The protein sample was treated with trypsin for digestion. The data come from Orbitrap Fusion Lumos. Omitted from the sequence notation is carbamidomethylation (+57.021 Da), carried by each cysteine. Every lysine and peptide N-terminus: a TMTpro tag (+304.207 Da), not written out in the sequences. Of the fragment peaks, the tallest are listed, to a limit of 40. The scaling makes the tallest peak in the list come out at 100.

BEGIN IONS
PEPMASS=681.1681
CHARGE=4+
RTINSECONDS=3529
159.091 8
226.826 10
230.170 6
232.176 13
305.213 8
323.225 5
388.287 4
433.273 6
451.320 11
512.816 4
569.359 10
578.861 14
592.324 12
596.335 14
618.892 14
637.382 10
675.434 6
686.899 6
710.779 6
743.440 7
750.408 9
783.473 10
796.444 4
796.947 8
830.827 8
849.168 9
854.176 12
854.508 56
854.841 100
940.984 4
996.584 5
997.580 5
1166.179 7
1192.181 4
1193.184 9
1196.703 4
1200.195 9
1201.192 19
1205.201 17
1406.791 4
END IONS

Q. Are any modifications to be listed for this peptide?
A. None to report.

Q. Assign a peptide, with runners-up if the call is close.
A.
#1 TADKLVLTDSKGEK 0.99

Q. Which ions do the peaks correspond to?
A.
tag ion: 305.213
y1: 451.320
b4²⁺: 512.816
b5²⁺: 569.359
y5²⁺: 578.861
b3: 592.324
b6²⁺: 618.892
y3: 637.382
b7²⁺: 675.434
y7²⁺: 686.899
y11³⁺: 710.779
y8²⁺: 743.440
b9²⁺: 783.473

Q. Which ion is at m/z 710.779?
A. That's y11³⁺ at m/z 710.779, in other words the last 11 residues (KLVLTDSKGEK), charge 3+.

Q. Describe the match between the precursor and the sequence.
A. From the calculated m/z, 681.1680, an error of +0.1 ppm follows.

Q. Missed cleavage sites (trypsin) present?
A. The number of missed sites is 2: after K4 and K11.

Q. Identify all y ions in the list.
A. y1, y3, y5, y7, y8 and y11.